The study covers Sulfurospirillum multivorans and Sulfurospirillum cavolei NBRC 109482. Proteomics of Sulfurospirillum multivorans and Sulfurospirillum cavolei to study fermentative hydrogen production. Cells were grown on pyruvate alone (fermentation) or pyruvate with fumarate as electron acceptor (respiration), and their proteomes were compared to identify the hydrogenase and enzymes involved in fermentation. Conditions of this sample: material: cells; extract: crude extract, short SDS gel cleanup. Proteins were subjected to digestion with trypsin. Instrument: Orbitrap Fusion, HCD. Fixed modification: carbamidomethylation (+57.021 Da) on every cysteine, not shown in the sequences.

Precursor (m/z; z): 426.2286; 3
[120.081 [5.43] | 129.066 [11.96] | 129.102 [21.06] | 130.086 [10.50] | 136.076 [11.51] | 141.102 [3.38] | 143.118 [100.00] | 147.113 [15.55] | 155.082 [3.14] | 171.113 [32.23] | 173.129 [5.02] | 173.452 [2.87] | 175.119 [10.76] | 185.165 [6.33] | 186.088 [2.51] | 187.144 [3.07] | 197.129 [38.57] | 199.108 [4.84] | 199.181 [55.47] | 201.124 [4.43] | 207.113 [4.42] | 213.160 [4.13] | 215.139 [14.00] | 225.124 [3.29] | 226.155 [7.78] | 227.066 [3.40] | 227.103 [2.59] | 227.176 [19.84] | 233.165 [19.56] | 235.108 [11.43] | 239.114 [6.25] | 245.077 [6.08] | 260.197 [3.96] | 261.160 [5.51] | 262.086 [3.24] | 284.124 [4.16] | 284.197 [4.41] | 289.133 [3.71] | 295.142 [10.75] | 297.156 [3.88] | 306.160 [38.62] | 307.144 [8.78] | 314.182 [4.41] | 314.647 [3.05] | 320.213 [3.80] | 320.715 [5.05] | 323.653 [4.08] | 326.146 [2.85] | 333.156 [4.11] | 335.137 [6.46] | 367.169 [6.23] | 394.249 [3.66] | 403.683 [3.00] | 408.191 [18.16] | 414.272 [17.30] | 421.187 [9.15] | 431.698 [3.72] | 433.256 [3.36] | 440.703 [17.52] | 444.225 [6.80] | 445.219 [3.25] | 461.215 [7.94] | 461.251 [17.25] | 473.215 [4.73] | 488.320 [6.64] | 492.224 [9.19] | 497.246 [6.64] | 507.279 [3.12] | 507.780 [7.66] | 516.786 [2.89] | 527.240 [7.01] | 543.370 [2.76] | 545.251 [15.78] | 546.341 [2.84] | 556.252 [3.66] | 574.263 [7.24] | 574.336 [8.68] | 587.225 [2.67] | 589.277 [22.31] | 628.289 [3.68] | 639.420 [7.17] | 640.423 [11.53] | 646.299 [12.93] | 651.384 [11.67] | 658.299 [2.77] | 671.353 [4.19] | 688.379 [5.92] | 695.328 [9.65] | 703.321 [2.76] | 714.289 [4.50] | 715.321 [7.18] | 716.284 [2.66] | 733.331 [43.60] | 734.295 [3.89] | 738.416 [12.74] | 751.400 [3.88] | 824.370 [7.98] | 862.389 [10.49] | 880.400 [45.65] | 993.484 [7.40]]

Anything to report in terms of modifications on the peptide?
No reportable modification.

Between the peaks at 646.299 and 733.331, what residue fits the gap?
A difference of 87.032 is observed; it matches serine (S), residue mass 87.032.

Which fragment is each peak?
y1 +K = 147.113; y2 +C = 307.144; y3 +T = 408.191; y4 +H = 545.251; y5 +T = 646.299; y5 2+ = 323.653; y6 +S = 733.331; y6 2+ = 367.169; y7 +F = 880.400; y7 2+ = 440.703; y8 +L = 993.484; y8 2+ = 497.246; b2 +AV = 171.113; b3 +L = 284.197; y1-H2O = 129.102; y1-NH3 = 130.086; y2-H2O = 289.133; y4-H2O = 527.240; y5-H2O = 628.289; y5-H2O 2+ = 314.647; y6-H2O = 715.321; y7-H2O = 862.389; y7-H2O 2+ = 431.698; a2 = 143.118; STH internal = 326.146; FSTH internal = 473.215; F immonium = 120.081

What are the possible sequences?
AVLLFSTHTCK (0.99)
Likely interfering peptide: KGQFLNPADMR (3+, m/z 426.22): y1 = 175.119; y2 = 306.160; b3 = 314.182; y3 = 421.187; b4 = 461.251; y4 = 492.224; b5 = 574.336; y5 = 589.277; b6 = 688.379; y6 = 703.321